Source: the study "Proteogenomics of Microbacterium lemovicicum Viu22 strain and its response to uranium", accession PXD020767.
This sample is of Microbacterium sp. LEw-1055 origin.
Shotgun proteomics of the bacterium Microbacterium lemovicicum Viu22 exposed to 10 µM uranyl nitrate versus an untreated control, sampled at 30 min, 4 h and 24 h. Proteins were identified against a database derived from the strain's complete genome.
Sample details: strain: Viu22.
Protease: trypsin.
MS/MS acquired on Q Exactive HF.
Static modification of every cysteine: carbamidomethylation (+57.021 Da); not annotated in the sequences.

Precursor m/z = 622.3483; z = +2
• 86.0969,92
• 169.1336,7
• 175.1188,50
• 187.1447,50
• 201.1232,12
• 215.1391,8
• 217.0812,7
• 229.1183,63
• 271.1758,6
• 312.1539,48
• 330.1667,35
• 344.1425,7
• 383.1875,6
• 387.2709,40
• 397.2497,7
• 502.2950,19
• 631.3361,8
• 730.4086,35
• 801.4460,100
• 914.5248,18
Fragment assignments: 86.0969 = imm. L/I, 175.1188 = y1, 187.1447 = int(TI-CO), 201.1232 = a2, 215.1391 = int(TI), 217.0812 = int(DT), 229.1183 = b2, 271.1758 = y2-NH3, 312.1539 = b3-H2O, 330.1667 = b3, 344.1425 = int(VED), 387.2709 = y3, 502.2950 = y4, 631.3361 = y5, 730.4086 = y6, 801.4460 = y7, 914.5248 = y8
Putative peptide: LDTIAVEDVLR
Reliability: very strong
Could also be: none close
Elemental formula: C54H94N14O19; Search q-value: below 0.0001